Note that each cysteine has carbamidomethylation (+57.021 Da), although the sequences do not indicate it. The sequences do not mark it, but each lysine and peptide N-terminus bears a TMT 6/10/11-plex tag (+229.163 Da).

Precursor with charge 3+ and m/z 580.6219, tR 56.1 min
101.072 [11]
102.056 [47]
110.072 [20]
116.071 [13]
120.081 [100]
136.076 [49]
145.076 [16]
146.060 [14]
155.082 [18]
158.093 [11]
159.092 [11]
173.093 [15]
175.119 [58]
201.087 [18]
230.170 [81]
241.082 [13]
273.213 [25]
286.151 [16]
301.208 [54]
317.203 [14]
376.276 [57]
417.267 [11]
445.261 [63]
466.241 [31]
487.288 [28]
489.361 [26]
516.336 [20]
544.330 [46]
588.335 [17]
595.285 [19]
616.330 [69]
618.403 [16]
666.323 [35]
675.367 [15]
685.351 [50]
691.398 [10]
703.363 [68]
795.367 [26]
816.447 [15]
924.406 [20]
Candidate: AWESLEEAEYQR [99%]
Mods: only the fixed ones; Elemental formula: C74[13C]4H115N18[15N]O26; Calculated monoisotopic mass: 1738.8365 Da; Precursor error: +4.2 ppm; Bonds covered: 10 of 11; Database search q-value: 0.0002; Protein: Spectrin beta chain, erythrocytic (Sptb, P15508); Residues: 395-406; Taxon: Mus musculus; Precursor neutral mass: 1738.844 Da; Order not fixed by the main ion series: Y10-Q11
Ions assigned: {"immonium Q": 101.072, "immonium E": 102.056, "immonium Y": 136.076, "y1-NH3": 158.093, "immonium W": 159.092, "int. EA-CO": 173.093, "y1": 175.119, "int. EA": 201.087, "intact tag": 230.170, "a1": 273.213, "y2-NH3": 286.151, "b1": 301.208, "y3": 466.241, "b2": 487.288, "a3": 588.335, "y4": 595.285, "b3": 616.330, "y5": 666.323, "a4": 675.367, "b4-H2O": 685.351, "b4": 703.363, "y6": 795.367, "b5": 816.447, "y7": 924.406}

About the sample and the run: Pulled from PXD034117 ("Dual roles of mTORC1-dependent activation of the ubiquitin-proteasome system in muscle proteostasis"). Sample species: Mus musculus. Conditions of this sample: material: skeletal muscle. The peptides come from proteins digested with trypsin. The data come from Q Exactive HF.